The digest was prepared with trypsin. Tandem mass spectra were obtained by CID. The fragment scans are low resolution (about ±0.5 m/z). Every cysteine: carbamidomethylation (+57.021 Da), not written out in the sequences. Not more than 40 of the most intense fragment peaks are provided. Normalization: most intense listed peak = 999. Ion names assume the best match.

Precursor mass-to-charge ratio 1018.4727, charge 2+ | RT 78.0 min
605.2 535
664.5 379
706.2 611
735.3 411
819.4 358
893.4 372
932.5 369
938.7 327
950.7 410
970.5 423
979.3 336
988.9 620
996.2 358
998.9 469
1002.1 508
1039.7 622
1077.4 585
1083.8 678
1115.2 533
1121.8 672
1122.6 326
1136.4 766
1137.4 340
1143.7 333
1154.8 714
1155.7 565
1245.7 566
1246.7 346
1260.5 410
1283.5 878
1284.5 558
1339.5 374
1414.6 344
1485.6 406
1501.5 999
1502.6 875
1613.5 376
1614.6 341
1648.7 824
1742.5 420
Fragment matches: 893.4 [y7], 1136.4 [y9 +DQ], 1283.5 [y10 +F], 1414.6 [y11 +M], 1501.5 [y12 +S], 1648.7 [y13 +F], 1485.6 [b13], 1613.5 [b14 +Q], 1742.5 [b15 +E], 605.2 [b6-NH3], 1137.4 [y9 M+1], 1284.5 [y10 M+1], 1502.6 [y12 M+1], 1614.6 [b14 M+1]
Assignment: SSNVFSMFDQTQIQEFK
Reliability: firm, 99%
Mods: none
Elemental formula: C90H134N22O30S
Precursor mass error: -2.4 ppm
Explained intensity: 39%
Bond coverage: 9 of 16
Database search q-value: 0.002
Cleavage: one end was not made by the enzyme
Residues the ladder does not order: S1-V4, D9-Q10, T11-I13, F16-K17